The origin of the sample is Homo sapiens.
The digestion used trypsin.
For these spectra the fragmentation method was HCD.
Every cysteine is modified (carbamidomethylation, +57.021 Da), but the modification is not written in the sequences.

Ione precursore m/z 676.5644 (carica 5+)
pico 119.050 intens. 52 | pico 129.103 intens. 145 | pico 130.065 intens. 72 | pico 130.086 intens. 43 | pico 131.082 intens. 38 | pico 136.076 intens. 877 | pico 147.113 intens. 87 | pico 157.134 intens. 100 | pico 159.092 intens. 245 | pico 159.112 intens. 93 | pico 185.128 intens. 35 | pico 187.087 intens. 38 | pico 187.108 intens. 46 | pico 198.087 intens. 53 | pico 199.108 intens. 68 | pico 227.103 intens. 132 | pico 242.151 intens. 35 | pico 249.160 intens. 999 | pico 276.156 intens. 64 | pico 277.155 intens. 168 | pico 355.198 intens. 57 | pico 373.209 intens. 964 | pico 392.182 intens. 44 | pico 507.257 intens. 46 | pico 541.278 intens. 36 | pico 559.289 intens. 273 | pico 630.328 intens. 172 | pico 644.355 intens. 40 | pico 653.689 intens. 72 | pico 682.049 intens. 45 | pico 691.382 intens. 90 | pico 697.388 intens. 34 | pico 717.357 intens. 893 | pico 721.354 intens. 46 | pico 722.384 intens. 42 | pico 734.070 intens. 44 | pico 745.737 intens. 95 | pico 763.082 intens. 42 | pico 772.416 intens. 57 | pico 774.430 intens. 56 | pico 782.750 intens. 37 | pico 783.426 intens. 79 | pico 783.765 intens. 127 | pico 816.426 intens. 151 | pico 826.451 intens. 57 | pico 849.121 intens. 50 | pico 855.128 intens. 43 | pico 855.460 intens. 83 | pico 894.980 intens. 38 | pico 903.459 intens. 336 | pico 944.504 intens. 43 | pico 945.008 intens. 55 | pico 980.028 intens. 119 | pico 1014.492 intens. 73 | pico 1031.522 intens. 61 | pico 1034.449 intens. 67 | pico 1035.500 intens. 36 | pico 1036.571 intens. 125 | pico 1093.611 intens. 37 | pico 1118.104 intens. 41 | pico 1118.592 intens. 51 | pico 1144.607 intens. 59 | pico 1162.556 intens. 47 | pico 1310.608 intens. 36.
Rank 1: YIDENQDRYIKKLAKWVAIQSVSAWPEK (confident, 99%)
Modifications: none
Formula: C156H240N40O44
Precursor mass error: +2.5 ppm
Share of listed intensity explained: 81%
Protein match: Cytosolic non-specific dipeptidase (CNDP2, Q96KP4)
Stretches of unproven order: Y1-I2, E4-R8, Y9-I10, K11-A18
Ions assigned: a2 (249.160), y3 (373.209), y6 (717.357), immonium Y (136.076), y8 (903.459), y4 (559.289), immonium W (159.092), y5 (630.328), b2 (277.155), y7 (816.426), y1-H2O (129.103), int. PE (227.103), b19 3+ 13C (783.765), int. LA-CO (157.134), b18 3+ (745.737), y1 (147.113), b21 3+ 13C (855.460), b19 3+ (783.426), y9-NH3 (1014.492), int. PE-CO (199.108), b8 (1034.449), y2 (276.156), y9 (1031.522), y10 (1144.607), y3-H2O (355.198), y9-H2O 2+ (507.257), y3 2+ (187.108), b3 (392.182), y1-NH3 (130.086), b21 3+ (855.128), b18 2+ (1118.104), y4-H2O (541.278), b10 (1310.608), int. LA (185.128), int. IQ (242.151)